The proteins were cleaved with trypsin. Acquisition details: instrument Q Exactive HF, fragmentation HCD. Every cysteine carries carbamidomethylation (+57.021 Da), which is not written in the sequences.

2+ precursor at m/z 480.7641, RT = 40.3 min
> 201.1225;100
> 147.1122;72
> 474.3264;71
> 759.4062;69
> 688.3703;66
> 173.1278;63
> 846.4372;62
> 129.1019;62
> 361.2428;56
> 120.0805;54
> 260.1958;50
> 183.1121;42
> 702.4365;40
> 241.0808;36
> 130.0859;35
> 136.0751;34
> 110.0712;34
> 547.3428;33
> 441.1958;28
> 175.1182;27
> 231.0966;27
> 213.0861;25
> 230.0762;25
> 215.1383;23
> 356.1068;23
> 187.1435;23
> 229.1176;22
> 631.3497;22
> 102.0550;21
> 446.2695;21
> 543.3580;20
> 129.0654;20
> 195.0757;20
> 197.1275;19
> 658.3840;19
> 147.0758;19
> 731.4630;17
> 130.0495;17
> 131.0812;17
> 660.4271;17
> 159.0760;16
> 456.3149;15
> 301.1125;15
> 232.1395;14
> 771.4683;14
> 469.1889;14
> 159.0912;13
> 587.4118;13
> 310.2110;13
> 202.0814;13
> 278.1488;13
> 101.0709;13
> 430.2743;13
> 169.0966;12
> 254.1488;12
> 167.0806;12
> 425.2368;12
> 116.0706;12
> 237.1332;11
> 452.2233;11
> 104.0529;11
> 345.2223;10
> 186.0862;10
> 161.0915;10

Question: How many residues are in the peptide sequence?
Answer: It has 8 residues.

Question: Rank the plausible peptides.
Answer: EEDILTLK, almost certain, 99%

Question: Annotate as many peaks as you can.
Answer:
a_1: 102.0550
y_1-H2O: 129.1019
y_1-NH3: 130.0859
y_1: 147.1122
a_2: 231.0966
b_2-H2O: 241.0808
y_2: 260.1958
b_3-H2O: 356.1068
y_3: 361.2428
y_4-H2O: 456.3149
b_4-H2O: 469.1889
y_4: 474.3264
y_5: 587.4118
y_6: 702.4365

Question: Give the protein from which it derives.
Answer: Uncharacterized protein LOC116304714 (LOC116304714, A0A6P8ITV1, Actinia tenebrosa), residues 411 to 418.